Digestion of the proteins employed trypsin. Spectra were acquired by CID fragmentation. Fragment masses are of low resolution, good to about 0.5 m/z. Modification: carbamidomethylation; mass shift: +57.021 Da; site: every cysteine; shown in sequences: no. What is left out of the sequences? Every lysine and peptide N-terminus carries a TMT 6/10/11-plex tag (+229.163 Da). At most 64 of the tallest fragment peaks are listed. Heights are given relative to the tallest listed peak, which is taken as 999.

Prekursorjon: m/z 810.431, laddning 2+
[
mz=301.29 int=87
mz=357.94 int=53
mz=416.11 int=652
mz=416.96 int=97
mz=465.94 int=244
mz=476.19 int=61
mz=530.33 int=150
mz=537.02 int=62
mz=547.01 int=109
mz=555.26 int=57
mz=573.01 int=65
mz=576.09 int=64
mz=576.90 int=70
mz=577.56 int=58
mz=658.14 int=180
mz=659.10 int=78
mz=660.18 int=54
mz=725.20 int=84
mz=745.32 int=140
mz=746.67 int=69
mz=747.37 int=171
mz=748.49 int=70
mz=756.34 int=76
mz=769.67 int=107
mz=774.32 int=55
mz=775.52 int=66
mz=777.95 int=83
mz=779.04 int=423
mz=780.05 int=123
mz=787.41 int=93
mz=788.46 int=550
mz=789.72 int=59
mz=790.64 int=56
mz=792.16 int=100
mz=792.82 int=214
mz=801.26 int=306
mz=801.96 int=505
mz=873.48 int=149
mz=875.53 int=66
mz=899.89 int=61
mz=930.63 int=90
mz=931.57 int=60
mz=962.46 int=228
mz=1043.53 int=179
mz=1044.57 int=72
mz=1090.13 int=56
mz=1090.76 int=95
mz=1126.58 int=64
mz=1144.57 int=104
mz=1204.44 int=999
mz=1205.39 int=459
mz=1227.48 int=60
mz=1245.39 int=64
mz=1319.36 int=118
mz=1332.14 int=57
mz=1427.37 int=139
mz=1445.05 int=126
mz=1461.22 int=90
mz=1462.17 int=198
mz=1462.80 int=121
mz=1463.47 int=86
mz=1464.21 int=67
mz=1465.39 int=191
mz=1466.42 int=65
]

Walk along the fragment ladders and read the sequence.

The 2+ precursor at m/z 810.431 corresponds to a neutral mass of 1618.847 Da.

y series read C-terminus first; origin at water plus a proton (19.018):
y? 476.19: +457.17 = unidentified residues
y? 747.37: +271.18 = a gap that may be D + R (this step gives no order)
y? 875.53: +128.16 = Q
y? 962.46: +86.93 = S
y? 1090.76: +128.30 = Q
y? 1204.44: +113.68 = N
y? 1319.36: +114.92 = D
End of the y ladder to MH+: 300.49 = A with the terminal +229.16

b series from the N-terminal end, starting value H+ (1.007):
b1 301.29: +300.28 = A with the terminal +229.16
b2 416.11: +114.82 = D
b3 530.33: +114.22 = N
b4 658.14: +127.81 = Q
b5 745.32: +87.18 = S
b6 873.48: +128.16 = Q
b7 930.63: +57.15 = G
b8 1043.53: +112.90 = L/I
b9 1144.57: +101.04 = T
b10 1245.39: +100.82 = T
Mass difference, last b ion to MH+ minus H2O: 356.45 = unidentified residues

Sequence with mass gaps: ADNQSQGLTT{356.45}. L is written for L/I.

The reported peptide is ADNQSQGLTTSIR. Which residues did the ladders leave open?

356.45: SIR, 356.217 by calculation
Whole peptide: calculated 1618.848 Da, measured 1618.847.

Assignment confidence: 99%
Interpreted peaks: 1204.44 (y11) | 416.11 (b2) | 1205.39 (y11 M+1) | 801.26 (precursor-H2O++) | 962.46 (y9) | 658.14 (b4) | 1043.53 (b8) | 747.37 (y7) | 530.33 (b3) | 873.48 (b6) | 745.32 (b5) | 1319.36 (y12) | 1144.57 (b9) | 416.96 (b2 M+1) | 1090.76 (y10) | 930.63 (b7) | 301.29 (b1) | 659.10 (b4 M+1) | 1044.57 (b8 M+1) | 748.49 (y7 M+1) | 875.53 (y8) | 1245.39 (b10) | 1126.58 (b9-H2O) | 476.19 (y4) | 1227.48 (b10-H2O) | 931.57 (b7 M+1)